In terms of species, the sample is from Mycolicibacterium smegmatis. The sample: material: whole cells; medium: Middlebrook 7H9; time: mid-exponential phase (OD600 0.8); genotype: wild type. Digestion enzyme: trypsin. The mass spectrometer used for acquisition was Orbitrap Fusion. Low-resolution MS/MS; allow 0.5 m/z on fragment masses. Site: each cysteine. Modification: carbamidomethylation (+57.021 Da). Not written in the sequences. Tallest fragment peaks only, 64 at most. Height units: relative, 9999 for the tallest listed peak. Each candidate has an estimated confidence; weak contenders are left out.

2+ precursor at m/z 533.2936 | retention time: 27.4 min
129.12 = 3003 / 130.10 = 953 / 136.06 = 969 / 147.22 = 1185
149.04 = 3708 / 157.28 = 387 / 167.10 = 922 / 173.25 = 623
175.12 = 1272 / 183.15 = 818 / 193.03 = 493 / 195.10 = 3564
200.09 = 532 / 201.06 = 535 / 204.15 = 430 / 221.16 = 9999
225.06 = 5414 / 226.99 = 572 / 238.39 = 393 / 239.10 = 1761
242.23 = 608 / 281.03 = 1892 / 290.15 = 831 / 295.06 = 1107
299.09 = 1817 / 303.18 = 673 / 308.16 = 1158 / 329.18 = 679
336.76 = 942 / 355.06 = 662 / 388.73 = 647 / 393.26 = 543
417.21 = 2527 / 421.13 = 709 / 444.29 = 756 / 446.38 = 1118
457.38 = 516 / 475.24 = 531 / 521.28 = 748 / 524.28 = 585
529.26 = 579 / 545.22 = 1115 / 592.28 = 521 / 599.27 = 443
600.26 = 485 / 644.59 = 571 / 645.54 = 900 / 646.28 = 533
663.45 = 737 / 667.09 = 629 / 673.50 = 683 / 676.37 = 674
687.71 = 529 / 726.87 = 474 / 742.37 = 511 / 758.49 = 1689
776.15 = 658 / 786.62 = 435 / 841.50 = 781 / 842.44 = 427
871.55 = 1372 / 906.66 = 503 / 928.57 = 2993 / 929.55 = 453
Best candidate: HGILIDGNAR - 99%
Molecular formula: C45H76N16O14
Mass error: -0.0 ppm
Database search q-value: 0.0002
Protein match: Succinic semialdehyde dehydrogenase (MSMEG_0582, A0QQ05)
Precursor neutral mass: 1064.573 Da
Stretches of unproven order: I5-D6, G7-A9
Peak assignments: {"a2+": 167.10, "y1+": 175.12, "b2+": 195.10, "b3-H2O+": 290.15, "b3+": 308.16, "a4+": 393.26, "y4+": 417.21, "b9++": 446.38, "precursor-H2O++": 524.28, "y6+": 645.54, "y7+": 758.49, "y8+": 871.55, "y9+": 928.57, "y9+ isotope": 929.55}